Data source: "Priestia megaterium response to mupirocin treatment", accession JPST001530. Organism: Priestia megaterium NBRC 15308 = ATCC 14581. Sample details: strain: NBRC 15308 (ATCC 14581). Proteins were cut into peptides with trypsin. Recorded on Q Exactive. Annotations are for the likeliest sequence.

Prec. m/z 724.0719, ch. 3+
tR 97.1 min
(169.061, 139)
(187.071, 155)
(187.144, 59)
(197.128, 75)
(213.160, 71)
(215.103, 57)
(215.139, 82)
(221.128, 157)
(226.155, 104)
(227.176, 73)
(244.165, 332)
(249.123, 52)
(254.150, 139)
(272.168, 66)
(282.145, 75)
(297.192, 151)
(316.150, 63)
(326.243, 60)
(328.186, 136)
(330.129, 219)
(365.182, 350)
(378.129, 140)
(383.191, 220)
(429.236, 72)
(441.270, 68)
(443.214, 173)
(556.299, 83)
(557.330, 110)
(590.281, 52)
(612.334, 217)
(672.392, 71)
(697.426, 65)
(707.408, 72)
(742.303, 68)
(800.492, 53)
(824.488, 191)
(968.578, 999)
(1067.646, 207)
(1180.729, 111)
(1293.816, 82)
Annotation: 244.165 = y2 +PK, 672.392 = y6, 800.492 = y7 +K, 968.578 = y9 +PA, 1067.646 = y10 +V, 1180.729 = y11 +L, 1293.816 = y12 +L, 187.071 = b2 +EG, 226.155 = y2-H2O, 328.186 = y6-NH3^2, 169.061 = b2-H2O, 282.145 = b3-H2O, 383.191 = b4-H2O, 187.144 = internal LT-CO, 197.128 = internal VP, 213.160 = internal VL, 215.103 = internal DV, 215.139 = internal LT, 221.128 = internal TF-CO, 227.176 = internal LL, 249.123 = internal TF, 297.192 = internal PAK, 316.150 = internal SEV, 326.243 = internal VLL, 330.129 = internal DDV, 378.129 = internal FDD, 429.236 = internal SEVL, 441.270 = internal DVLL, 443.214 = internal DDVL, 612.334 = internal PAKSEV
Putative peptide: EGLTFDDVLLVPAKSEVLPK 90%
Mods: none
Molecular formula: C100H164N22O31
Calculated mass: 2169.1933 Da
Precursor mass error: +0.3 ppm
Bond coverage: 8 of 19
Precursor neutral mass: 2169.194 Da